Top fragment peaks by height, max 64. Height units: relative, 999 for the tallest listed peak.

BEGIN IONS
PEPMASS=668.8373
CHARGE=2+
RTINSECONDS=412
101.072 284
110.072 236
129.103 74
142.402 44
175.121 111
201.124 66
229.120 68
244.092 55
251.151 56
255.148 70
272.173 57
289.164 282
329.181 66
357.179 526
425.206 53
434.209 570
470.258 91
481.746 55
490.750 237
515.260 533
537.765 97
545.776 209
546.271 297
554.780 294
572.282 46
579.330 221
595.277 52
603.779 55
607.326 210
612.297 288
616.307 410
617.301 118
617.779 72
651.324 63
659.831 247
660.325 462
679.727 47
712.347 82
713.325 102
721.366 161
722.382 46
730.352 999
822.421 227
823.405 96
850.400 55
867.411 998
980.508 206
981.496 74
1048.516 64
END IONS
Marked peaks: 101.072 Q immonium | 110.072 H immonium | 175.121 y1 | 201.124 a2 | 229.120 b2 | 244.092 internal-DQ | 251.151 internal-LH | 289.164 y2 | 329.181 a3 | 357.179 b3 | 425.206 y7-18(2+) | 434.209 y7(2+) | 470.258 b4 | 481.746 y8-18(2+) | 490.750 y8(2+) | 515.260 y4 | 545.776 y9-18(2+) | 546.271 y9-17(2+) | 554.780 y9(2+) | 579.330 a5 | 603.779 y10-17(2+) | 607.326 b5 | 612.297 y10(2+) | 616.307 y5 | 659.831 p-18(2+) | 660.325 p-17(2+) | 712.347 y6-18 | 713.325 y6-17 | 721.366 b6 | 730.352 y6 | 822.421 b7 | 867.411 y7 | 980.508 y8 | 1048.516 b9
First choice: LDQLHNTPENR (near certain, 99%)
Modified residues: none | Chemical formula: C55H89N19O20 | Calculated mass: 1335.6531 Da | Mass error: +5.2 ppm | Intensity explained: 90% | Bond coverage: 9 of 10 | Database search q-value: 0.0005 | Protein match: Bacterial extracellular solute-binding protein (DEACI_1310, A0A8S0XVX2) | Location: 384-394 | Precursor neutral mass: 1335.660 Da | Order taken from the database: P8-E9

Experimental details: The sample is from Acididesulfobacillus acetoxydans. Sample details: strain: DSM 29876; material: cells; medium: anoxic basal medium with glycerol and yeast extract; time: mid-exponential phase; treatment: nitrate as electron acceptor (20 mM nitrate). enzyme=trypsin. The fragmentation method was HCD, and the measurements were made on Orbitrap Exploris 480.